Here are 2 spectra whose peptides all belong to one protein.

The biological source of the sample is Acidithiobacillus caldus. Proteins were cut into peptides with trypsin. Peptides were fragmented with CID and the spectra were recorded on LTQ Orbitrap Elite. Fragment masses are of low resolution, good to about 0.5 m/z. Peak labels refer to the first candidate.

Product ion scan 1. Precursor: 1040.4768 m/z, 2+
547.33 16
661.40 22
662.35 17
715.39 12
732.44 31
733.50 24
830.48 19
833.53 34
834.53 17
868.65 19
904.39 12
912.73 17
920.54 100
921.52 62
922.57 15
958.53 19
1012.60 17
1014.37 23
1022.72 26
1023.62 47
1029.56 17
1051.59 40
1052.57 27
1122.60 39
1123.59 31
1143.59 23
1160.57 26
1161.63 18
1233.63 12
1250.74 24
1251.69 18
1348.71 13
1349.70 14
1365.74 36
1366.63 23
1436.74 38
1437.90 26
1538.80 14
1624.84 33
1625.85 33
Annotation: 547.33 -> y5+, 661.40 -> y6+ +N, 732.44 -> y7+ +A, 833.53 -> y8+ +T, 920.54 -> y9+ +S, 1051.59 -> y10+ +M, 1122.60 -> y11+ +A, 1250.74 -> y12+ +Q, 1365.74 -> y13+ +D, 1436.74 -> y14+ +A, 1624.84 -> y16+ +ST, 912.73 -> y18++ +AQ, 715.39 -> b8+, 830.48 -> b9+ +D, 958.53 -> b10+ +Q, 1029.56 -> b11+ +A, 1160.57 -> b12+ +M, 1348.71 -> b14+ +ST, 1233.63 -> y12-NH3+, 1012.60 -> b11-NH3+, 1143.59 -> b12-NH3+, 834.53 -> y8+ 13C, 921.52 -> y9+ 13C, 1052.57 -> y10+ 13C, 1123.59 -> y11+ 13C, 1161.63 -> b12+ 13C, 1251.69 -> y12+ 13C, 1349.70 -> b14+ 13C, 1366.63 -> y13+ 13C, 1437.90 -> y14+ 13C, 1625.85 -> y16+ 13C
Match: ANAAQSTADQAMSTANSANQK (confidence 99%)

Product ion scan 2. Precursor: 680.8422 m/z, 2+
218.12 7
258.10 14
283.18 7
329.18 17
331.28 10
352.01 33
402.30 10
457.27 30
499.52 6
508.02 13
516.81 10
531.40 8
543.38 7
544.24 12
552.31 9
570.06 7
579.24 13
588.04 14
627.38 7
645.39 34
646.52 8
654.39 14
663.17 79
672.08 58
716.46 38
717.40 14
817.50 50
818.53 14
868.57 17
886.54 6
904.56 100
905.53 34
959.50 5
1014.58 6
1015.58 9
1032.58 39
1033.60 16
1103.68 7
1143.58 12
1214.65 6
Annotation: 218.12 -> y2+ +AK, 331.28 -> y3+ +L, 402.30 -> y4+ +A, 531.40 -> y5+ +E, 645.39 -> y6+ +N, 716.46 -> y7+ +A, 817.50 -> y8+ +T, 904.56 -> y9+ +S, 1032.58 -> y10+ +Q, 516.81 -> y10++, 1103.68 -> y11+ +A, 552.31 -> y11++, 588.04 -> y12++ +A, 258.10 -> b3+ +ADA, 329.18 -> b4+ +A, 457.27 -> b5+ +Q, 544.24 -> b6+ +S, 959.50 -> b10+, 1143.58 -> b12+ +AL, 1214.65 -> b13+ +A, 886.54 -> y9-H2O+, 1014.58 -> y10-H2O+, 1015.58 -> y10-NH3+, 508.02 -> y10-H2O++, 543.38 -> y11-H2O++, 672.08 -> precursor-H2O++, 646.52 -> y6+ 13C, 717.40 -> y7+ 13C, 818.53 -> y8+ 13C, 905.53 -> y9+ 13C, 1033.60 -> y10+ 13C
Match: ADAAQSTANEALAK (confidence 99%)

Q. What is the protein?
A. Lipoprotein (BAE27_07900, A0A1E7YZ59).

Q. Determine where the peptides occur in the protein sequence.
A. ADAAQSTANEALAK (35-48), ANAAQSTADQAMSTANSANQK (63-83).

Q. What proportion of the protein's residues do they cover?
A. In residues: 35 of 101, or 35%.